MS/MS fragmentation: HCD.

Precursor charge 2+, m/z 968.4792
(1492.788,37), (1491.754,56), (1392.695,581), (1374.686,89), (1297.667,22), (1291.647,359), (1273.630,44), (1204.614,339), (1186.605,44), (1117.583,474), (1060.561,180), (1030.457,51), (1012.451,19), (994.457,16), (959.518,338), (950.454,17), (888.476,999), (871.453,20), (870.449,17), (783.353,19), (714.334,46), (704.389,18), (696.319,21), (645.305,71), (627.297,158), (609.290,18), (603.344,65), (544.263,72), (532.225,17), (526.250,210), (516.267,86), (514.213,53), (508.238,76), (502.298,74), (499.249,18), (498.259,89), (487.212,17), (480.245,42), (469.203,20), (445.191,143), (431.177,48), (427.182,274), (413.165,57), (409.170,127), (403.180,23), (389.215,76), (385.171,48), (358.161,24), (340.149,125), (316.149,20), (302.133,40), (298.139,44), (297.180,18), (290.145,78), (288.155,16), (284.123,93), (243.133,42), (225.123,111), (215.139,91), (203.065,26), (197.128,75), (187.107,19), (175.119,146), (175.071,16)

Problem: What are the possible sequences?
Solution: EIDSVTSSGTAPSTTLVDR
Est. probability: 0.99
Other candidates: none

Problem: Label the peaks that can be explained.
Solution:
- y8, 888.48
- y14, 1392.70
- y11, 1117.58
- y13, 1291.65
- y12, 1204.61
- y9, 959.52
- b4-H2O, 427.18
- b5-H2O, 526.25
- y10, 1060.56
- b6-H2O, 627.30
- y1, 175.12
- b4, 445.19
- b3-H2O, 340.15
- b2-H2O, 225.12
- internal-DSV-H2O, 284.12
- a2, 215.14
- y14-H2O, 1374.69
- a5, 516.27
- y2, 290.15
- y3, 389.22
- y4, 502.30
- b5, 544.26
- b6, 645.31
- y5, 603.34
- y15, 1491.75
- b11-H2O, 1030.46
- b7-H2O, 714.33
- y12-H2O, 1186.61
- internal-IDS-H2O, 298.14
- y13-H2O, 1273.63
- b2, 243.13
- internal-DSV, 302.13
- internal-DS, 203.07
- b3, 358.16
- internal-DSVT, 403.18
- internal-IDS, 316.15
- y8-NH3, 871.45
- internal-SV, 187.11
- y6, 704.39
- internal-SVT, 288.16
- internal-SS, 175.07

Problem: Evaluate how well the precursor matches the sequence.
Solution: Against the calculated m/z of 968.4789, the error is +0.3 ppm.